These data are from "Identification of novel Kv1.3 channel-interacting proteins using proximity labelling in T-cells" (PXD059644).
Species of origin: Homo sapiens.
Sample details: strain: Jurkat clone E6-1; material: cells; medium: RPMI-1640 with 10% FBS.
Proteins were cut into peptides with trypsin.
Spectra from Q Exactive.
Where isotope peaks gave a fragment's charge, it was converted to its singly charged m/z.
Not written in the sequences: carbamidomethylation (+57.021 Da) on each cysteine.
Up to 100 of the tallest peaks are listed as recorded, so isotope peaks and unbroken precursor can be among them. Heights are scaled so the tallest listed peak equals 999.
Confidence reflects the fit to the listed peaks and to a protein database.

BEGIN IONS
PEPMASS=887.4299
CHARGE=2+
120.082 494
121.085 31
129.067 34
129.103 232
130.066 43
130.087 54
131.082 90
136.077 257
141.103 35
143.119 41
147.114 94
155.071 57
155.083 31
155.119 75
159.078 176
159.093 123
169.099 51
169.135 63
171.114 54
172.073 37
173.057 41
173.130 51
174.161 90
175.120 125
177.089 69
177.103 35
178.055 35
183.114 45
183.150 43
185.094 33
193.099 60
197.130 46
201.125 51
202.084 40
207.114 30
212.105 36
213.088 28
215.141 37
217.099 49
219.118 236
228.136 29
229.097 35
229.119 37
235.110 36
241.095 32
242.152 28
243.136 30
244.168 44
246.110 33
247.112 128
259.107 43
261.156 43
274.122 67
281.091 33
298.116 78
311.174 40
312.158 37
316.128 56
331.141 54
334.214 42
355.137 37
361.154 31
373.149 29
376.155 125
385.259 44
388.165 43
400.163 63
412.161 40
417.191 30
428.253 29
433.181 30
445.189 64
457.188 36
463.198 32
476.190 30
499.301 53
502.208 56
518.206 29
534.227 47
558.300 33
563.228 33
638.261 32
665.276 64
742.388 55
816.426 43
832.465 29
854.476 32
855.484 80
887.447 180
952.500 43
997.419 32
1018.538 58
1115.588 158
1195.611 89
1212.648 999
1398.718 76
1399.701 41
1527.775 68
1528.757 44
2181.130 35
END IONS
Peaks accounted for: 136.077 -> Imm-Y, 175.120 -> y1, 183.114 -> b2-CH4SO, 219.118 -> a2, 247.112 -> b2, 312.158 -> b3-CH4SO, 376.155 -> b3, 385.259 -> y3, 433.181 -> b4, 499.301 -> y4, 558.300 -> y9++, 742.388 -> y6, 855.484 -> y7, 1018.538 -> y8, 1115.588 -> y9, 1195.611 -> y10-NH3, 1212.648 -> y10, 1398.718 -> y12, 1527.775 -> y13
Putative IDs:
1) M[Oxidation]VEGEPPYLNENPLR (prob. 99%)
Mods: oxidation on M1; Chemical formula: C77H120N20O26S; Error: +2.8 ppm; Cleavages seen: 11 of 14; Cleavage: one end was not made by the enzyme; Residues whose order the peaks leave open: M1-V2, N10-E11, P13-L14